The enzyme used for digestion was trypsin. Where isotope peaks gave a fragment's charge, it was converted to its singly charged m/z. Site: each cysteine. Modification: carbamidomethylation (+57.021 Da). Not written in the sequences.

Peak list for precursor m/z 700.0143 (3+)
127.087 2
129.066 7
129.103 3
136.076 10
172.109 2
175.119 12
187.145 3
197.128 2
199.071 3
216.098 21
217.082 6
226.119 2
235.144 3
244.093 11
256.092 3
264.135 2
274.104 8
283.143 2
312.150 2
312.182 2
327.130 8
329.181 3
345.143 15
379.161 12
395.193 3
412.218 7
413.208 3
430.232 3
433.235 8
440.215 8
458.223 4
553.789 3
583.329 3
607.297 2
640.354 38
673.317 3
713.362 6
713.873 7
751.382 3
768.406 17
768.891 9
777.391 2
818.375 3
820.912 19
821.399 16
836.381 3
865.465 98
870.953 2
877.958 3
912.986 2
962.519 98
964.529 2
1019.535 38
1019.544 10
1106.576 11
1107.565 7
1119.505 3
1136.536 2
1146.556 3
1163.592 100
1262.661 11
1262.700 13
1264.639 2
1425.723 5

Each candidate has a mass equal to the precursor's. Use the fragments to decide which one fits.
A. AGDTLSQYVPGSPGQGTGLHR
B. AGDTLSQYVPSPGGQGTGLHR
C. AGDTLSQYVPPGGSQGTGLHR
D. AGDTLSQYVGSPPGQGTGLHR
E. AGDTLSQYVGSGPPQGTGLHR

Selected: E, AGDTLSQYVGSGPPQGTGLHR.

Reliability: almost certain, 99%
Peak labels:
b(2): 129.066
Y immonium: 136.076
y(1): 175.119
internal-DT-H2O: 199.071
a(3): 216.098
internal-DT: 217.082
internal-PQ: 226.119
b(3): 244.093
internal-GDT-H2O: 256.092
internal-GDT: 274.104
internal-PQG: 283.143
y(2): 312.182
b(4)-H2O: 327.130
internal-LSQ: 329.181
b(4): 345.143
internal-SQY: 379.161
a(5): 430.232
y(8)^2+: 433.235
b(5)-H2O: 440.215
b(5): 458.223
y(11)^2+: 553.789
y(5): 583.329
y(6): 640.354
b(7): 673.317
y(14)^2+: 713.362
y(7)-NH3: 751.382
y(7): 768.406
y(15)-NH3^2+: 768.891
y(15)^2+: 777.391
b(8)-H2O: 818.375
y(16)^2+: 820.912
b(8): 836.381
y(8): 865.465
y(9): 962.519
y(10): 1019.535
y(11): 1106.576
b(12)-NH3: 1119.505
b(12): 1136.536
y(12)-NH3: 1146.556
y(12): 1163.592
y(13): 1262.661
y(14): 1425.723